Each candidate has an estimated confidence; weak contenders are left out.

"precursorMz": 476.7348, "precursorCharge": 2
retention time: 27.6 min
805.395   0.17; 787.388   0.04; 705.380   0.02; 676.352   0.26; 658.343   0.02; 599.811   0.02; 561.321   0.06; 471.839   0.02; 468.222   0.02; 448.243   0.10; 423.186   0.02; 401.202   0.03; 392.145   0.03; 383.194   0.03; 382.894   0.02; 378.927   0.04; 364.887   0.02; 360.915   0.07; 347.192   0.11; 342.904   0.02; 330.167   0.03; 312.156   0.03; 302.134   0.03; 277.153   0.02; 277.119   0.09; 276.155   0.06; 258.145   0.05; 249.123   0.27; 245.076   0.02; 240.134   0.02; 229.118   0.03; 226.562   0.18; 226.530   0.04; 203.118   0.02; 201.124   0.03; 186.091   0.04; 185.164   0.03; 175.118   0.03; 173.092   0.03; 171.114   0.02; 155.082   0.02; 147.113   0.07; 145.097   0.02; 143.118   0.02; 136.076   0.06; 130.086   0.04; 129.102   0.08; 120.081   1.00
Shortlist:
* FEDLTAEK | 0.99
Chemical formula: C42H65N9O16
Precursor mass error: +0.1 ppm
Share of listed intensity explained: 78%
Measured neutral mass: 951.455 Da
Peaks accounted for:
- immonium F, 120.08
- y1-H2O, 129.10
- y1-NH3, 130.09
- int. TA-CO, 145.10
- y1, 147.11
- int. TA-H2O, 155.08
- int. TA, 173.09
- int. DL-CO, 201.12
- int. DL, 229.12
- int. ED, 245.08
- a2, 249.12
- y2-H2O, 258.15
- y2, 276.16
- b2, 277.12
- int. TAE, 302.13
- y3-NH3, 330.17
- y3, 347.19
- b3, 392.15
- int. DLTA, 401.20
- y4, 448.24
- parent-NH3++, 468.22
- y5, 561.32
- y6-H2O, 658.34
- y6, 676.35
- y7-H2O, 787.39
- y7, 805.40

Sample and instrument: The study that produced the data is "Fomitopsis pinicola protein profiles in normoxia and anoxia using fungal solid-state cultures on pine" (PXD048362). Material from Fomitopsis pinicola was analysed. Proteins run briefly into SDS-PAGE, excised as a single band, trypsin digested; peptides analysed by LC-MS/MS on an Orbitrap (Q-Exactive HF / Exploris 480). The protein sample was treated with trypsin for digestion. The spectra were recorded on Orbitrap Exploris 480.